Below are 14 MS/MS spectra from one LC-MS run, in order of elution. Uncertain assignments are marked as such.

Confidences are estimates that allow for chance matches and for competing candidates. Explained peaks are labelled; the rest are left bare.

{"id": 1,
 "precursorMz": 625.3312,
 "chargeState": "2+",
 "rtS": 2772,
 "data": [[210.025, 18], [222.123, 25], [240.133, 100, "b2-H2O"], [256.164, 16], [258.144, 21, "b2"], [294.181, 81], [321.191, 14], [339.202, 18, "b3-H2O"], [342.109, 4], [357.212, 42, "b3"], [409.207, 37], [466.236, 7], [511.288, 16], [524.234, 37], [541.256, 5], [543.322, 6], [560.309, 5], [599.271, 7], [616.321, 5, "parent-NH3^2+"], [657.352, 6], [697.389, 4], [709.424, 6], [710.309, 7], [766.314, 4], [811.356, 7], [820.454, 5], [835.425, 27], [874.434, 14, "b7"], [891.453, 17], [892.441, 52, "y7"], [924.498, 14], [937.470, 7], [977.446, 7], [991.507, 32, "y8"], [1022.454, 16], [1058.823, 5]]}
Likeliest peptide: KEVIEQM[Oxidation]EVK with an M+1 precursor
Confidence: low, 40%
Other candidates: none of these - low, 60%

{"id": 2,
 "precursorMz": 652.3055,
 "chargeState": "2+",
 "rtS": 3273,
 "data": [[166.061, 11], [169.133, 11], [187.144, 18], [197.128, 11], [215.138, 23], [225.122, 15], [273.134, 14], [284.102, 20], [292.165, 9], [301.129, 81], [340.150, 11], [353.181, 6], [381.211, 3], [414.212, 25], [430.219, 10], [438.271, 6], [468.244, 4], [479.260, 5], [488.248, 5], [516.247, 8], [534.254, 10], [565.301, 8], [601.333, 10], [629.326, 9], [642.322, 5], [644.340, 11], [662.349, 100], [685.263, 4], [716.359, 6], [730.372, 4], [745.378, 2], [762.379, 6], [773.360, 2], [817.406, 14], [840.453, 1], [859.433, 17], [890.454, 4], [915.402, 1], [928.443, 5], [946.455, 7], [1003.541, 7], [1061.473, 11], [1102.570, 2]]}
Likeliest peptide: no confident match

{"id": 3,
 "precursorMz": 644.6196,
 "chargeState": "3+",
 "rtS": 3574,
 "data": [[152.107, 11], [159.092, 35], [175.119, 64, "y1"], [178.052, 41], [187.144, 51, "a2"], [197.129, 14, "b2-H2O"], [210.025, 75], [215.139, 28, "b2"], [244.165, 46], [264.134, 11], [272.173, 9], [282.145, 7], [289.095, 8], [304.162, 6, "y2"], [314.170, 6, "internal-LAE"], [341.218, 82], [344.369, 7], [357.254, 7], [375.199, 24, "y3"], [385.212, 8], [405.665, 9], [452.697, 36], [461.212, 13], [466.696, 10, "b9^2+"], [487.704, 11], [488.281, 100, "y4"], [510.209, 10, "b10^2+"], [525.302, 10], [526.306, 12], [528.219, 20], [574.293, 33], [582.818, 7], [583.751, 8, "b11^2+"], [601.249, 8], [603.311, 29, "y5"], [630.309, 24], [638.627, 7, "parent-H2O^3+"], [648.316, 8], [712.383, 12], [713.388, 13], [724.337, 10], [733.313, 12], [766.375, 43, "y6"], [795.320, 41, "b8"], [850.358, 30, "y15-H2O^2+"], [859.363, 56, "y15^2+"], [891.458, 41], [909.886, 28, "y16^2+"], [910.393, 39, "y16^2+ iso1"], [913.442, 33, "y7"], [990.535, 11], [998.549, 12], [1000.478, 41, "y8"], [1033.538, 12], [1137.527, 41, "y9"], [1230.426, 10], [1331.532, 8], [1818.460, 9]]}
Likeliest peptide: LTSNAGNDHSFYDLAER with a sodium ion in place of a proton (+21.982 Da); the site is not settled
Confidence: fairly high, 90%
Other candidates: none close

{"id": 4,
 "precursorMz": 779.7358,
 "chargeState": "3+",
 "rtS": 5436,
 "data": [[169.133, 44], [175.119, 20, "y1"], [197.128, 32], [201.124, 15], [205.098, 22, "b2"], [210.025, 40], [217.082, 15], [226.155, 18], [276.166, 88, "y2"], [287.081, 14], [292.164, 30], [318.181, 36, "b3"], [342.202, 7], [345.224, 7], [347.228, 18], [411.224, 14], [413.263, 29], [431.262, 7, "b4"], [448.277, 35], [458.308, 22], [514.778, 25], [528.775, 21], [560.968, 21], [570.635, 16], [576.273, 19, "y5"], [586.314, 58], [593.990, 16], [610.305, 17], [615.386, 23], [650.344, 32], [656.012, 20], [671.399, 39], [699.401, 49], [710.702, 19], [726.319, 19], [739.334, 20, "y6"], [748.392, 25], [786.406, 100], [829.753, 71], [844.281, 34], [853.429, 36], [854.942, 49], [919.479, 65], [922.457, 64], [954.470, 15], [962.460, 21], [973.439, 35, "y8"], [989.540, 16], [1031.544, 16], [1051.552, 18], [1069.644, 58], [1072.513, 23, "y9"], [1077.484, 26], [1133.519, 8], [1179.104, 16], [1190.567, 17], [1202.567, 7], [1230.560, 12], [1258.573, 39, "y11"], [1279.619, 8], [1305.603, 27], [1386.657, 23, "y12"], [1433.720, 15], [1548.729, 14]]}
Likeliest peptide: FGILLDYKKGEVSFYNADTR with an M+1 precursor
Confidence: high, 99%
Other candidates: none close
Chemical formula: C108H162N26O32; Matched intensity: 19%

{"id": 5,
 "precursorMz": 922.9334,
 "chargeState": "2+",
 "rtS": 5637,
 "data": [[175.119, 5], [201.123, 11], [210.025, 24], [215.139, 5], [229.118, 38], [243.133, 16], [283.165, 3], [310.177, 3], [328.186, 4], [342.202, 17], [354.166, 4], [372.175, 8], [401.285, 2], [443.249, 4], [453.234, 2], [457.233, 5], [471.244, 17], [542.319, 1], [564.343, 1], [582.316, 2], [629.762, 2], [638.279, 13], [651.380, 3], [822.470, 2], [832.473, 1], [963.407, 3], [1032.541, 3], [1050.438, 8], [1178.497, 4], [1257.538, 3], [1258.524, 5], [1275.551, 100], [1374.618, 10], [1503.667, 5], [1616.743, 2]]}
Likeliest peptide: unassigned

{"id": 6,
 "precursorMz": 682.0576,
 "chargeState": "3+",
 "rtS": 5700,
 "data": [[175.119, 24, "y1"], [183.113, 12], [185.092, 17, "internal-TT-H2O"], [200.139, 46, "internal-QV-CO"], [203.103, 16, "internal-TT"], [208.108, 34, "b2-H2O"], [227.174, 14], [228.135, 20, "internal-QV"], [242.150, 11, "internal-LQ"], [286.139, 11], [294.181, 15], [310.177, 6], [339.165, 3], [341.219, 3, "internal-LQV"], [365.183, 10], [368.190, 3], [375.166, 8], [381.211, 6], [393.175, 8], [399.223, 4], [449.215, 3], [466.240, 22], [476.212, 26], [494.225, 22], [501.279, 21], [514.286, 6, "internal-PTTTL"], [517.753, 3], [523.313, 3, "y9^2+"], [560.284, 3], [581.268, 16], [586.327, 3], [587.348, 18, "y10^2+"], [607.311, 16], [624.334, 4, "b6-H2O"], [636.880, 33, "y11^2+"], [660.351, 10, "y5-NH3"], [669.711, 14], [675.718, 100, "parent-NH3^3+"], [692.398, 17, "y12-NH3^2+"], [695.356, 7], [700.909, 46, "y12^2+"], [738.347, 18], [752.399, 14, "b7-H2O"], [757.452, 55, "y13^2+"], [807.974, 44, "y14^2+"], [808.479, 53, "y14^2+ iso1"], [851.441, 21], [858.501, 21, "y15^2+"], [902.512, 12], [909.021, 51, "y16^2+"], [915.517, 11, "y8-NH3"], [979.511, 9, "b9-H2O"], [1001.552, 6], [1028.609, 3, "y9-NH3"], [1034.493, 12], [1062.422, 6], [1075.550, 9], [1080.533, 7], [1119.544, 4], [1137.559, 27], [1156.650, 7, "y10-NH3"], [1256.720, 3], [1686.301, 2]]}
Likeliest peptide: QPTTTLQVQLAAIQAFRR with an M+2 precursor
Confidence: high, 99%
Other candidates: none close
Chemical formula: C90H152N28O26; Matched intensity: 64%

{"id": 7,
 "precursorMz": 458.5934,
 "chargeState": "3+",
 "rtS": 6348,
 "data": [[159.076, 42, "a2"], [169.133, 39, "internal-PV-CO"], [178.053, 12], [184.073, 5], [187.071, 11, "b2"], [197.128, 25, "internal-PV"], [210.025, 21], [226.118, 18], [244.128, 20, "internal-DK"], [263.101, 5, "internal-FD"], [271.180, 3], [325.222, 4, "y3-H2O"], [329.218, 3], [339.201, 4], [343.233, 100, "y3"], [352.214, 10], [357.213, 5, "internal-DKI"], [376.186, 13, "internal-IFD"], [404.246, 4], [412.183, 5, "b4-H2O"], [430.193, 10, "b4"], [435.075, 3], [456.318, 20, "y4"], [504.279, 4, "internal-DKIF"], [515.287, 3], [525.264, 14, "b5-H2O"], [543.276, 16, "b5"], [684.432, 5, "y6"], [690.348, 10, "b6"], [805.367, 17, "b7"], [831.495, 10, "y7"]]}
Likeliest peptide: DADKIFDLLPVK
Confidence: high, 99%
Other candidates: none close
Chemical formula: C64H104N14O19; Matched intensity: 81%

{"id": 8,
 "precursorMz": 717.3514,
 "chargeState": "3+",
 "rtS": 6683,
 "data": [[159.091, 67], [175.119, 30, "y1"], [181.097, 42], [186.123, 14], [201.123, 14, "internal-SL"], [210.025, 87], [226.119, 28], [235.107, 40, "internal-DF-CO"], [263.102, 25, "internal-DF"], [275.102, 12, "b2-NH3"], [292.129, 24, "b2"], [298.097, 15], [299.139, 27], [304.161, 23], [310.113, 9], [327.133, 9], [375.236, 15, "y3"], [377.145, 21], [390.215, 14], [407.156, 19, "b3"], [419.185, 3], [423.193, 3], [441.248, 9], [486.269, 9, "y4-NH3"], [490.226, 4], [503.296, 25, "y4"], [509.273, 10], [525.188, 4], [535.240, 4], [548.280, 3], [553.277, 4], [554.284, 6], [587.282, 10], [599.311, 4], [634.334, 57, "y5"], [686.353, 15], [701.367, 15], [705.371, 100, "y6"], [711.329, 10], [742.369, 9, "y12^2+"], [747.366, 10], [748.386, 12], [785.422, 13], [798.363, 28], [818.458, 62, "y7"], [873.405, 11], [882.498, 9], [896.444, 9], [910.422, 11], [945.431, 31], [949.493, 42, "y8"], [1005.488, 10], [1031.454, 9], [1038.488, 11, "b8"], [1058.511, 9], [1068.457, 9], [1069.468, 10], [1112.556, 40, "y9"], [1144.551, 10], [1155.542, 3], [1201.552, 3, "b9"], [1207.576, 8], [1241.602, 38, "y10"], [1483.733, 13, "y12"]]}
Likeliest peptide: YQDFLGK[Carbamidomethyl]EYMIAMQSLR
Confidence: medium, 75%
Other candidates: none of these - very low, 25%

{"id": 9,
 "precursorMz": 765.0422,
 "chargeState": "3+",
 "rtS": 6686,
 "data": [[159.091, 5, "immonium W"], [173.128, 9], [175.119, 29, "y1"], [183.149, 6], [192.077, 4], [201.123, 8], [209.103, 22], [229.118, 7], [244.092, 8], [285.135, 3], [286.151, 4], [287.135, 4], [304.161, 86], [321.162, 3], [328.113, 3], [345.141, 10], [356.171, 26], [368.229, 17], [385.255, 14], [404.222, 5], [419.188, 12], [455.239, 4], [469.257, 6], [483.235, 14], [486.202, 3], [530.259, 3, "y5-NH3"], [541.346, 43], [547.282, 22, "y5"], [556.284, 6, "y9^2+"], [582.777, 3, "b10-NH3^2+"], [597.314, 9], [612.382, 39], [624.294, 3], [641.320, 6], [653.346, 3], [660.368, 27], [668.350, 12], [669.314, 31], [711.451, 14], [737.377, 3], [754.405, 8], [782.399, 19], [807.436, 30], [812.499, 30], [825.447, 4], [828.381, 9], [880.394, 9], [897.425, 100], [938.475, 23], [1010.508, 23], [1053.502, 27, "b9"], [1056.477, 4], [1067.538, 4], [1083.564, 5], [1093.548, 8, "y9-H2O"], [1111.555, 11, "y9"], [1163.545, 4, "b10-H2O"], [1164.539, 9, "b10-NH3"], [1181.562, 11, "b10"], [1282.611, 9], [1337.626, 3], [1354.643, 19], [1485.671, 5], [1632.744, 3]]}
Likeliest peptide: C[Carbamidomethyl]LGTHIDQKQYSKWSDAVR with an M+1 precursor
Confidence: very low, 25%
Other candidates: C[Carbamidomethyl]LGTHIDQKQ[Deamidated]YSKWSDAVR - very low, 5%; none of these - medium, 70%
Either deamidation, or the instrument picked a heavier isotope.

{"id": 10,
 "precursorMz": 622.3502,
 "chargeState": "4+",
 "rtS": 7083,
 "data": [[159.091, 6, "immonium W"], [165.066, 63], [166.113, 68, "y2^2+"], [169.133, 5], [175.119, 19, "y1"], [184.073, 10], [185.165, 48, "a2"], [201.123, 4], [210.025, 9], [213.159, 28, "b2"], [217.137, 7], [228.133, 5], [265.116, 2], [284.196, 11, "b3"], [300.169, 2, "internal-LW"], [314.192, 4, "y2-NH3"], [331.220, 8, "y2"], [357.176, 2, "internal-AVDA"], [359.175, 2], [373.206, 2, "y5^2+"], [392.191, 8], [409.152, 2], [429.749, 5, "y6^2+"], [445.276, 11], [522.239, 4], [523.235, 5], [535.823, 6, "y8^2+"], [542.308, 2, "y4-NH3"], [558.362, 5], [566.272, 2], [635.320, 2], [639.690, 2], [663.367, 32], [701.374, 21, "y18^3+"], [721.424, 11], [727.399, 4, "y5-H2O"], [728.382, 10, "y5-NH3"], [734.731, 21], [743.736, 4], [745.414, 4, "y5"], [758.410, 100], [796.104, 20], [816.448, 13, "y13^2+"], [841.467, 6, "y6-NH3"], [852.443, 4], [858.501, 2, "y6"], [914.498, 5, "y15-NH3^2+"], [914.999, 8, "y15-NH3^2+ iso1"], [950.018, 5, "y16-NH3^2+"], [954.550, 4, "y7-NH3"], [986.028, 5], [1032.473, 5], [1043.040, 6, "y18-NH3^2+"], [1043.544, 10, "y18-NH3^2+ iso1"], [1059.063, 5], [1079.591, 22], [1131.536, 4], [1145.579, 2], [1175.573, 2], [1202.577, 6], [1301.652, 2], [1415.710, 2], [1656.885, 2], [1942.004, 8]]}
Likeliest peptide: VLAVDAAGRPTFSEVLLWLDRR with an M+2 precursor
Confidence: fairly high, 90%
Other candidates: none close
Chemical formula: C113H182N32O31; Matched intensity: 43%

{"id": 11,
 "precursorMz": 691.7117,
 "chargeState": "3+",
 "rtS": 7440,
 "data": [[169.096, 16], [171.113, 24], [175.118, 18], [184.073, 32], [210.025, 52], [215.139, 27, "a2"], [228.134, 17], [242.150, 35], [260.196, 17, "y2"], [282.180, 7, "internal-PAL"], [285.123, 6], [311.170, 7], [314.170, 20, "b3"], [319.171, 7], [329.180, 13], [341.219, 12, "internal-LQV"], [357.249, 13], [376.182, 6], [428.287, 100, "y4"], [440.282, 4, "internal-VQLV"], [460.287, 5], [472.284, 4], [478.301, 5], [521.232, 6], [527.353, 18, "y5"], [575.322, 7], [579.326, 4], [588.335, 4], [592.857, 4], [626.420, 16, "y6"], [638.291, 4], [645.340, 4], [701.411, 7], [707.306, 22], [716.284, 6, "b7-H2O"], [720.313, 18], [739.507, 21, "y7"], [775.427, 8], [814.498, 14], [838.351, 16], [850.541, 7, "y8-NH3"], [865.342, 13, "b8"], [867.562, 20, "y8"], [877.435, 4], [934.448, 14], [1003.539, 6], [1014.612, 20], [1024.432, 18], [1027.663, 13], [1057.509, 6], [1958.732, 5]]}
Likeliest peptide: LEAMSDSMLQVQLVVPALK with an M+1 precursor
Confidence: fairly high, 90%
Other candidates: none close
Chemical formula: C91H158N22O28S2; Matched intensity: 38%

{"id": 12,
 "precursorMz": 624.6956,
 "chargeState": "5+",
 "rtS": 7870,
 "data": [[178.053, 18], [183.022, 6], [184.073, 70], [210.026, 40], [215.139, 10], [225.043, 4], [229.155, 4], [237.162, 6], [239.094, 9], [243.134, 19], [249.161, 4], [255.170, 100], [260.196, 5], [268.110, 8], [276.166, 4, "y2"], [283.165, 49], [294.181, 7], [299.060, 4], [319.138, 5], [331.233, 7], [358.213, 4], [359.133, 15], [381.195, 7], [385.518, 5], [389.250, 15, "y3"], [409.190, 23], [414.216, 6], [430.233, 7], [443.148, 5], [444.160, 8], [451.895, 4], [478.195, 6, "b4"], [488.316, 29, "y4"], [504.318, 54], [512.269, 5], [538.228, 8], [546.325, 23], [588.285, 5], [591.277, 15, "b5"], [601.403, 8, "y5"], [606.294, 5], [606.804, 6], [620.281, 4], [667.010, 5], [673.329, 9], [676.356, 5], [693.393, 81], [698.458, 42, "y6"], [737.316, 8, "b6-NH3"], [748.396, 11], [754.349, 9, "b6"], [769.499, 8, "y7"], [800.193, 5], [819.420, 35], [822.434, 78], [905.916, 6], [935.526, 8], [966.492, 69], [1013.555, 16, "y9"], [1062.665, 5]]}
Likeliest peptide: FTDNLYPFFNNC[Carbamidomethyl]LETNDEDAPIVLTR with an M+1 precursor
Confidence: medium, 80%
Other candidates: none of these - very low, 20%

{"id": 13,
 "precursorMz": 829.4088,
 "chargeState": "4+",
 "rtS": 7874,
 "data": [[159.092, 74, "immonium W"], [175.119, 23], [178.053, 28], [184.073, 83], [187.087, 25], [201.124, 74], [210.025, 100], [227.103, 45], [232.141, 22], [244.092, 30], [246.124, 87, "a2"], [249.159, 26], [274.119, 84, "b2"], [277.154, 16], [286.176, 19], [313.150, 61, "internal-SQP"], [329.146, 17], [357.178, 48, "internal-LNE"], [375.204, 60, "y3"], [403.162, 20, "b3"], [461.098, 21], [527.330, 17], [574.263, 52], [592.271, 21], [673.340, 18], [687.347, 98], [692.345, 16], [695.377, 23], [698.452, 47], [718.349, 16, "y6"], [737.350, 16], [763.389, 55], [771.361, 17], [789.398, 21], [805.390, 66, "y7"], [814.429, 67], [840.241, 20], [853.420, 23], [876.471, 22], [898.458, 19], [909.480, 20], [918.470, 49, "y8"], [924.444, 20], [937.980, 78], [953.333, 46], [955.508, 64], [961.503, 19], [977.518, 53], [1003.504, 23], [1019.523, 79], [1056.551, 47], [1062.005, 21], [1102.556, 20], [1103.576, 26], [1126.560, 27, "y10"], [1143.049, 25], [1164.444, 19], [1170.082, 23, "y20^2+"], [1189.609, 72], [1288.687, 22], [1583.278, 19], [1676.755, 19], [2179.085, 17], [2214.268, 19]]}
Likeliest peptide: SWEAMLKESLNEFSMKLYAHLSQSQPMK with an M+1 precursor
Confidence: fairly high, 90%
Other candidates: none close
Chemical formula: C147H229N37O44S3; Matched intensity: 25%

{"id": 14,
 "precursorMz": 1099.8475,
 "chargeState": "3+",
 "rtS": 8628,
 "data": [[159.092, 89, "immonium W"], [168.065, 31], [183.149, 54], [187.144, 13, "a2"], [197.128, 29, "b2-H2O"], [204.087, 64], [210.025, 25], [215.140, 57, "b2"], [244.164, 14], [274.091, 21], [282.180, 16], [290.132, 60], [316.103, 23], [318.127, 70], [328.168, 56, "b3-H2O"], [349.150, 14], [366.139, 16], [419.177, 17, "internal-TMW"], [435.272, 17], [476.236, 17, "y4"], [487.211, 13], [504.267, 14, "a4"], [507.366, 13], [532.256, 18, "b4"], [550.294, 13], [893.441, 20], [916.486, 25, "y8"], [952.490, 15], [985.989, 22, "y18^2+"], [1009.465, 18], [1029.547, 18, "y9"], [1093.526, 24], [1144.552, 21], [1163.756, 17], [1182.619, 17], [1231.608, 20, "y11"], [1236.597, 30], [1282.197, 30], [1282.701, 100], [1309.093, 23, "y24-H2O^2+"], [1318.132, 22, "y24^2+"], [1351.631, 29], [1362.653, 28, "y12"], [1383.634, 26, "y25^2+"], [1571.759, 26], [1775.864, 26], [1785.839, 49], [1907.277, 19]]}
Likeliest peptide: LTMWMSDVFSEAIS[Formyl]THAMSDIAQQIEEAK
Confidence: very low, 20%
Other candidates: LTMWMS[Formyl]DVFSEAISTHAMSDIAQQIEEAK - very low, 5%; LTMWMSDVFS[Formyl]EAISTHAMSDIAQQIEEAK - very low, 5%; none of these - medium, 70%
These differ only in where the modification sits.

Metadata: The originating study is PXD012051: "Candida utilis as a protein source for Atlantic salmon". The biological material was derived from Salmo salar. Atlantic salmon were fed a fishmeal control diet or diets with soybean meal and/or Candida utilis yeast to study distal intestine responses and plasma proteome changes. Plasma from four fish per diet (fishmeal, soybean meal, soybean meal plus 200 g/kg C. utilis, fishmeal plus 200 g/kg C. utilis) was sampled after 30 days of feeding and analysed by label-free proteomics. Recorded for this sample: material: blood plasma. Proteins were subjected to digestion with trypsin. Measurements were performed with Q Exactive as the instrument.